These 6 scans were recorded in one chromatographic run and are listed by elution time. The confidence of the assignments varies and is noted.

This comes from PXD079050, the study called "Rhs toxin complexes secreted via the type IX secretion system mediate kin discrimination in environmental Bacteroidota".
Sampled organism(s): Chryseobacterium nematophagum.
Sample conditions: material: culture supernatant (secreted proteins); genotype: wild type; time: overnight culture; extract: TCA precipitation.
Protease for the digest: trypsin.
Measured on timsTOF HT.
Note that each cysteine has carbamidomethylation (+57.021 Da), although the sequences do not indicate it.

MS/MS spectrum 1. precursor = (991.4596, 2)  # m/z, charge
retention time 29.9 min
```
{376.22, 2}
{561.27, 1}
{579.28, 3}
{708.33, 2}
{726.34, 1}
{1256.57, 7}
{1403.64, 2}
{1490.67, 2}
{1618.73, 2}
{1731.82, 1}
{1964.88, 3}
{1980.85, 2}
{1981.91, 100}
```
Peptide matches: {"SYIQSFPNQ[+0.9840]GHTMNASAK": 0.30, "SYIQSFPNQGHTMN[+0.9840]ASAK": 0.30, "SYIQSFPN[+0.9840]QGHTMNASAK": 0.25}
These differ only in where the modification sits.
Fragment assignments for the leading candidate: 1981.91 [p]; 1256.57 [y12]; 579.28 [b5]; 708.33 [b6-H2O]; 1618.73 [y15]; 376.22 [y4]; 1490.67 [y14]; 1403.64 [y13]; 561.27 [b5-H2O]; 1731.82 [y16]; 726.34 [b6]

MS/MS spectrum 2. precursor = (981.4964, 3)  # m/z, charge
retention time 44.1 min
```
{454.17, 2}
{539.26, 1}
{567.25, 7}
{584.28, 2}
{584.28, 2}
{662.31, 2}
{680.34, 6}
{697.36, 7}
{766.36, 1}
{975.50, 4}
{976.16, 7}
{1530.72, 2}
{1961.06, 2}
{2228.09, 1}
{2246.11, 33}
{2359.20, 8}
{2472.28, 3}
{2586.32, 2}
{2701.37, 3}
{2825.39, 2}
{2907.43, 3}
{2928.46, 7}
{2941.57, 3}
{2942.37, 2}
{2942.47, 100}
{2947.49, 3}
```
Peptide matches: {"QNNNLIPGIATLYPHKYDIDANNQ[+0.9840]SK": 0.25, "QNNNLIPGIATLYPHKYDIDANN[+0.9840]QSK": 0.20, "QNNNLIPGIATLYPHKYDIDAN[+0.9840]NQSK": 0.15}
These differ only in where the modification sits.
Fragment assignments for the leading candidate: 2942.47 [p]; 2246.11 [y20]; 2359.20 [y21]; 567.25 [b5-NH3]; 697.36 [b6]; 680.34 [b6-NH3]; 975.50 [p-H2O+++]; 2472.28 [y22]; 662.31 [y6]; 584.28 [b5]; 1530.72 [y13]; 454.17 [b4-NH3]; 2586.32 [y23]; 2228.09 [y20-H2O]

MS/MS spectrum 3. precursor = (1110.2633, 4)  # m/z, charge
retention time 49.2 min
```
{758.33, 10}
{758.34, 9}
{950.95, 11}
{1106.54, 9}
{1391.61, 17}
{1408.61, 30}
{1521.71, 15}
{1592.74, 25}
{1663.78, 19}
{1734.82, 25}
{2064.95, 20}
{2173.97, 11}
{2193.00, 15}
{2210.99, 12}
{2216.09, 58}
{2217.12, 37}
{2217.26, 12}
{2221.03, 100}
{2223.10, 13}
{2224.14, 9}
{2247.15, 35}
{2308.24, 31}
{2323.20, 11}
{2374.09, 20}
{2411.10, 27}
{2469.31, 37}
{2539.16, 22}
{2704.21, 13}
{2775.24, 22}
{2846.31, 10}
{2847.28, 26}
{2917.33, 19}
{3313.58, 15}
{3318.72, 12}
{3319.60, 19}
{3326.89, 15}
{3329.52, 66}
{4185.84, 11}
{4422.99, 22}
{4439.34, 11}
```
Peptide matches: {"RPN[+0.9840]GYNQSNFTQIAAAYEFAQSIGDYSTNSPNHHGTPPQR selected as M+1": 0.30, "RPN[+0.9840]GYNQSNFTQIAAAYEFAQ[+0.9840]SIGDYSTNSPNHHGTPPQR": 0.10}
A deamidated peptide is hard to tell from a heavier isotope of the unmodified one.
Fragment assignments for the leading candidate: 1408.61 [b12]; 2411.10 [y22]; 1734.82 [b16]; 1592.74 [b14]; 2064.95 [y19]; 1663.78 [b15]; 1391.61 [b12-NH3]; 1521.71 [b13]; 2193.00 [y20]; 2173.97 [b19]

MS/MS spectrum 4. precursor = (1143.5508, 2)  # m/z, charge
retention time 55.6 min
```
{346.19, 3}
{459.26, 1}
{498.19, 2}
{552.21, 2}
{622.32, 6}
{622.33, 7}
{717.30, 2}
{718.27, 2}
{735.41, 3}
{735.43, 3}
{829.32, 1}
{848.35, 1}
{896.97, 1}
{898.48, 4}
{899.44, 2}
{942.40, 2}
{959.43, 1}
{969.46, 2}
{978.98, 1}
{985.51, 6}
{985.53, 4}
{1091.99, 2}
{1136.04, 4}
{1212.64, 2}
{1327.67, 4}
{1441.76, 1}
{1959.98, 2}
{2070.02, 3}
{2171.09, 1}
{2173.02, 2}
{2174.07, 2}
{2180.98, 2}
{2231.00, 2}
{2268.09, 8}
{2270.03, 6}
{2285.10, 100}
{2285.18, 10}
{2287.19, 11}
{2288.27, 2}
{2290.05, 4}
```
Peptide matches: {"NTNGQAMQ[+0.9840]IDNLSYIYLGNR": 0.45, "NTNGQ[+0.9840]AMQIDNLSYIYLGNR": 0.25, "NTN[+0.9840]GQAMQIDNLSYIYLGNR": 0.15, "N[+0.9840]TNGQAMQIDNLSYIYLGNR": 0.05}
These differ only in where the modification sits.
Fragment assignments for the leading candidate: 622.33 [y5]; 985.51 [y8]; 898.48 [y7]; 1327.67 [y11]; 735.41 [y6]; 346.19 [y3]; 717.30 [b7]; 942.40 [b9-NH3]; 1212.64 [y10]; 498.19 [b5-NH3]; 459.26 [y4]; 978.98 [y17++]; 829.32 [b8-NH3]; 959.43 [b9]

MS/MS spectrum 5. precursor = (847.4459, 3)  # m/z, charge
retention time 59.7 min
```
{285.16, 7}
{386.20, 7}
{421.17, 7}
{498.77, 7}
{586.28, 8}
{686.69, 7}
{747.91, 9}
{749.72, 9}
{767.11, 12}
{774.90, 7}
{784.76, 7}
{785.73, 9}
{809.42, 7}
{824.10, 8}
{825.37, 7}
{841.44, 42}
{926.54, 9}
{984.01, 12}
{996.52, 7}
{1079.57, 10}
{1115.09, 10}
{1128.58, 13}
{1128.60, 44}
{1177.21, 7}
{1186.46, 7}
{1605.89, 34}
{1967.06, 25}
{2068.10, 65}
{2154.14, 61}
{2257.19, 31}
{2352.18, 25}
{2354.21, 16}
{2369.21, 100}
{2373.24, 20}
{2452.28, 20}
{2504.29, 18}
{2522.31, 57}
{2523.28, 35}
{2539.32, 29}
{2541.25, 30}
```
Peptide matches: {"AVNTSTDFVIQ[+0.9840]LDNAIKNSYVVK": 0.25, "AVNTSTDFVIQLDNAIKN[+0.9840]SYVVK": 0.15, "AVNTSTDFVIQLDN[+0.9840]AIKNSYVVK": 0.15}
These differ only in where the modification sits.
Fragment assignments for the leading candidate: 2068.10 [y18]; 1128.60 [y20++]; 841.44 [p-H2O+++]; 1605.89 [y14]; 2352.18 [y21-H2O]; 1967.06 [y17]; 2452.28 [y22-NH3]; 926.54 [y16++]; 386.20 [b4]; 285.16 [b3]

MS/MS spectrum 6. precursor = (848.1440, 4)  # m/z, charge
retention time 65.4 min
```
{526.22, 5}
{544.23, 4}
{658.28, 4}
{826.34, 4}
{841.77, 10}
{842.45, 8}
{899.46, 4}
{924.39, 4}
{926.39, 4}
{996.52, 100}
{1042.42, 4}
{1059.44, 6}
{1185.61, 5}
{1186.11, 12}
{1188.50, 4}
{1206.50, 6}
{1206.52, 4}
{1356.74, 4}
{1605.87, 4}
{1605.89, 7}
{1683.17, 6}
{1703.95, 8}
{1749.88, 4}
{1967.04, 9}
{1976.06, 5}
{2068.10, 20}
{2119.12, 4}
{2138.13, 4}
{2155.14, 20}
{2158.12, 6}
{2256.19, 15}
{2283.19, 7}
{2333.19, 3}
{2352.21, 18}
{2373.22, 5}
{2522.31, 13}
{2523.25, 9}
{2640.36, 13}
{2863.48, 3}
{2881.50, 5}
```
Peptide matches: {"ETQNANWTNFYSNIQGFN[+0.9840]YVPGYEYVLR selected as M+1": 0.20, "ETQNANWTNFYSN[+0.9840]IQGFNYVPGYEYVLR selected as M+1": 0.20, "ETQNANWTNFYSNIQ[+0.9840]GFN[+0.9840]YVPGYEYVLR": 0.15, "ETQNANWTNFYSN[+0.9840]IQ[+0.9840]GFNYVPGYEYVLR": 0.15}
Fragment assignments for the leading candidate: 996.52 [y8]; 842.45 [y6]; 1059.44 [b9]; 526.22 [b5-H2O]; 899.46 [y7]; 1206.52 [b10]; 658.28 [b6]; 826.34 [b7-H2O]; 1042.42 [b9-NH3]; 544.23 [b5]; 1188.50 [b10-H2O]